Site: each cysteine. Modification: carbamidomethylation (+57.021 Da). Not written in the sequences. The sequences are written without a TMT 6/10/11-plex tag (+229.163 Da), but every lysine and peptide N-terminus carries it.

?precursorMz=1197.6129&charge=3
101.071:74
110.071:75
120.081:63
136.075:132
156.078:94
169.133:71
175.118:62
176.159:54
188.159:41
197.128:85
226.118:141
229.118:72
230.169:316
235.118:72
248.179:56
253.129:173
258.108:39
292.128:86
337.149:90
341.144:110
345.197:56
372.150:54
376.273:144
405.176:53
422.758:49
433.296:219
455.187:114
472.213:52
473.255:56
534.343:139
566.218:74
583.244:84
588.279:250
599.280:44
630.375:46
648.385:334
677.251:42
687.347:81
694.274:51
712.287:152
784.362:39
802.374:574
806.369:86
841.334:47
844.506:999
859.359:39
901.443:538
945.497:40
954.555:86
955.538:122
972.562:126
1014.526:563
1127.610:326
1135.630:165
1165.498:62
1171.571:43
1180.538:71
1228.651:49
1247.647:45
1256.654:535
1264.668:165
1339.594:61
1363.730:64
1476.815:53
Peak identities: 376.273 = y1 +K, 433.296 = y2 +G, 534.343 = y3 +T, 648.385 = y4 +N, 844.506 = y6 +PV, 422.758 = y6^2, 972.562 = y7 +Q, 1135.630 = y8 +Y, 1264.668 = y9 +E, 1363.730 = y10 +V, 1476.815 = y11 +L, 473.255 = b3 +GGE, 588.279 = b4 +D, 687.347 = b5 +V, 802.374 = b6 +D, 901.443 = b7 +V, 1014.526 = b8 +I, 1127.610 = b9 +I, 1256.654 = b10 +E, 630.375 = y4-18, 954.555 = y7-18, 955.538 = y7-17, 1247.647 = y9-17, 784.362 = b6-18, 1228.651 = a10, 169.133 = PV-28 internal, 197.128 = PV internal, 226.118 = PQ internal, 229.118 = VE internal, 258.108 = QE internal, 292.128 = YQ internal, 341.144 = PQD internal, 372.150 = NQE internal, 405.176 = QEF internal, 455.187 = PQDN internal, 583.244 = PQDNQ internal, 712.287 = PQDNQE internal, 101.071 = imm. Q, 120.081 = imm. F, 136.075 = imm. Y, 230.169 = intact tag
Putative peptide: GGEDVDVIIEPQDNQEFLVEYQPVNTGK
P(correct): 0.99
Lower-ranked matches: none close
Modified residues: only the fixed ones
Elemental formula: C153[13C]8H250N36[15N]2O54
Precursor error: -0.7 ppm
Share of listed intensity explained: 83%
Bond coverage: 18 of 27
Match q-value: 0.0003

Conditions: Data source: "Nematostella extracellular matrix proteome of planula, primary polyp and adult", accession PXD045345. This sample is of Nematostella vectensis origin. Sample details: material: decellularized mesoglea (extracellular matrix). Peptides were produced with trypsin as the protease. The peptides were measured on Q Exactive.